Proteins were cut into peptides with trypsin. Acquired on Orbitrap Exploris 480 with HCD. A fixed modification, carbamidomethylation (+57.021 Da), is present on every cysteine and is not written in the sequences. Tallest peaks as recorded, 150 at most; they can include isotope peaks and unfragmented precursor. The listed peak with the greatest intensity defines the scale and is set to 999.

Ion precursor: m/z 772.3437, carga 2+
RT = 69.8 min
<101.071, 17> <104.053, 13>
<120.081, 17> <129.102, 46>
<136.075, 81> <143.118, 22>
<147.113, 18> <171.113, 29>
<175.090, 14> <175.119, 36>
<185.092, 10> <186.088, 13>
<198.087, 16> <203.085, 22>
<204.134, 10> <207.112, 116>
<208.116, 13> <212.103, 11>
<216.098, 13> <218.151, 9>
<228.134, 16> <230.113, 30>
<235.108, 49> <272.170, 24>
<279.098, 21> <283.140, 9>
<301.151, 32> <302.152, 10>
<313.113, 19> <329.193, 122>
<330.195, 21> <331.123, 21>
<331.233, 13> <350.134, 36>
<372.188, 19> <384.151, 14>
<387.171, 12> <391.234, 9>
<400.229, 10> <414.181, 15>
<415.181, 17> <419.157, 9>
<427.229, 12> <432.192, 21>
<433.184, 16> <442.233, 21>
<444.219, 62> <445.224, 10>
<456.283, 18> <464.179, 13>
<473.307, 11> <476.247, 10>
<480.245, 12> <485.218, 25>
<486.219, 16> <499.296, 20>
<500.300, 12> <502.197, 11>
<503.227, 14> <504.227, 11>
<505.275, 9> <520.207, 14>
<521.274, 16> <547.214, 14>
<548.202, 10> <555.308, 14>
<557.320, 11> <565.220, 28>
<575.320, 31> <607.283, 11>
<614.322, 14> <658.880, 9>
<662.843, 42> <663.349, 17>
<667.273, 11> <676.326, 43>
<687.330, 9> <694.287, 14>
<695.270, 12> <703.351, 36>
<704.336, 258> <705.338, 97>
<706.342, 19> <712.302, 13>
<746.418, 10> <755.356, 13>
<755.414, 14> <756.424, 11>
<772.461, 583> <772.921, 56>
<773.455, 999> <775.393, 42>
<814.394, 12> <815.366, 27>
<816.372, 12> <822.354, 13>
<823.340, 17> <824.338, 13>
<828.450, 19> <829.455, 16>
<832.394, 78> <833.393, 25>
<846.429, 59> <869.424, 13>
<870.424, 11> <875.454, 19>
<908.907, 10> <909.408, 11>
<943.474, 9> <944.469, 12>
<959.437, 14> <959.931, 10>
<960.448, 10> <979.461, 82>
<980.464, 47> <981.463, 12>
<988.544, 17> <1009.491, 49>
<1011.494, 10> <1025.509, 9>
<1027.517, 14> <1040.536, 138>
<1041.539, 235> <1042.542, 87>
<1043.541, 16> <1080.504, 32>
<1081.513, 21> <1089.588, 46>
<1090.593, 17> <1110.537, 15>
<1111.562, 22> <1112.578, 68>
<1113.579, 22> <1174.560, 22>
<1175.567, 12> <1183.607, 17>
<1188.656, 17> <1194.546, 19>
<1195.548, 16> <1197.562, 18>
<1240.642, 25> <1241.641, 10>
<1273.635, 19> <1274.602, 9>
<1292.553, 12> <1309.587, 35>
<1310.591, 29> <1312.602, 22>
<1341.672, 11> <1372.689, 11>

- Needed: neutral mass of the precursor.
  By the relation M = (m/z − 1.00728) × 2, M is 1542.673 Da.

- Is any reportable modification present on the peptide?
  None to report.

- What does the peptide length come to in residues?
  13 amino acid residues.

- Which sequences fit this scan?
    AYDDTFQPYNGPR, probability 0.99

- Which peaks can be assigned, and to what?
  Imm-Q at 101.07; Imm-F at 120.08; Imm-Y at 136.08; y1 at 175.12; a2 at 207.11; a2 iso1 at 208.12; b2 at 235.11; y2 at 272.17; y3 at 329.19; y3 iso1 at 330.20; b3 at 350.13; b5-H2O at 548.20; b6-H2O at 695.27; y6 at 703.35; y10 at 1194.55; y10 iso1 at 1195.55; y11-NH3 at 1292.55; y11 at 1309.59; y11 iso1 at 1310.59
Probably mixed in: MATGAAPDTLDVQPR/2 at m/z 771.88, with b2 at 203.09; y3 at 400.23; b5 at 432.19; y4 at 499.30; b6 at 503.23; y5 at 614.32; y7 at 828.45; y9 at 1040.54